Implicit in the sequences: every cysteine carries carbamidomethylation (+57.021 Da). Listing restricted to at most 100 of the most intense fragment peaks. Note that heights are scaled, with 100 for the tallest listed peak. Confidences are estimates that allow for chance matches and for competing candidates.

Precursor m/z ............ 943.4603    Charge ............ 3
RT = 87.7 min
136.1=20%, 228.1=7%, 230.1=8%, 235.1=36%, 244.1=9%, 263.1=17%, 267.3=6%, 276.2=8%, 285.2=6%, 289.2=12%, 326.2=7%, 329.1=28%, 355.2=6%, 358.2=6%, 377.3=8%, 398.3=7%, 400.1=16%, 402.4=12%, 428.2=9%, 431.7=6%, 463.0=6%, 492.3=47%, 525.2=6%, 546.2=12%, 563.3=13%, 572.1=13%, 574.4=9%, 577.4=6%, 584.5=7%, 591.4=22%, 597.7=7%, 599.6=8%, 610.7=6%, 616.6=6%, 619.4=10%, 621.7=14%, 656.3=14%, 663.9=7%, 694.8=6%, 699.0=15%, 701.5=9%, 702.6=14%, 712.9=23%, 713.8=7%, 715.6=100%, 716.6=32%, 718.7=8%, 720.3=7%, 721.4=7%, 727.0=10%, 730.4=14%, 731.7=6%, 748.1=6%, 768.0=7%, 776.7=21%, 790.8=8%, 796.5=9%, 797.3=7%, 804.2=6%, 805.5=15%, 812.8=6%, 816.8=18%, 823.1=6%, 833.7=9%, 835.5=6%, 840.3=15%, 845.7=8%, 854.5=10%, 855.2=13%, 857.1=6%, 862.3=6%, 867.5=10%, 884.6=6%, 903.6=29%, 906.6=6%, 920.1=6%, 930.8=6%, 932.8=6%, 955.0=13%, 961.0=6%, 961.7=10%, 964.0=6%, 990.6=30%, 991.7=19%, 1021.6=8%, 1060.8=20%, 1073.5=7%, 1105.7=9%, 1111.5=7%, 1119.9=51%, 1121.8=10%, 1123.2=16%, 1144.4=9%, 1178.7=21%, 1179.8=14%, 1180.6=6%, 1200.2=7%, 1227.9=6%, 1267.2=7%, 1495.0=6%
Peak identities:
| m/z | ion |
|---|---|
| 289.2 | y2 |
| 402.4 | y3 |
| 715.6 | y6 |
| 903.6 | y8 |
| 990.6 | y9 |
| 1121.8 | y10 |
| 1178.7 | y11 |
| 1119.9 | y21²⁺ |
| 377.3 | b3 |
| 492.3 | b4 |
| 591.4 | b5 |
| 656.3 | b11²⁺ |
| 748.1 | b13²⁺ |
| 776.7 | b14²⁺ |
| 854.5 | b16²⁺ |
| 920.1 | b17²⁺ |
| 574.4 | b5-NH3 |
| 845.7 | b16-H2O²⁺ |
| 235.1 | a2 |
| 716.6 | y6 isotope |
| 991.7 | y9 isotope |
| 1179.8 | y11 isotope |
Sequences that fit:
1) YVNDVPWAHLDIAGVGMSSTPSEINR (confidence 0.99)
Modified residues: none
Chemical formula: C124H190N34O40S
Mass error: -0.3 ppm
Backbone bonds with an ion: 13 of 25
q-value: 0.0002
Organism: Methylorubrum extorquens
Precursor neutral mass: 2827.359 Da
Residues whose order the peaks leave open: Y1-N3, P6-D11, I12-A13, S19-T20, P21-E23, N25-R26

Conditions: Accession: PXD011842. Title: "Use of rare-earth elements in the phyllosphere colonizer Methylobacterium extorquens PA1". The sample material stems from Methylorubrum extorquens PA1. Sample details: strain: PA1; material: bacterial cells. The proteins had been digested by trypsin. Spectra were recorded on Orbitrap Fusion using HCD fragmentation. Fragment m/z values are accurate only to about 0.5.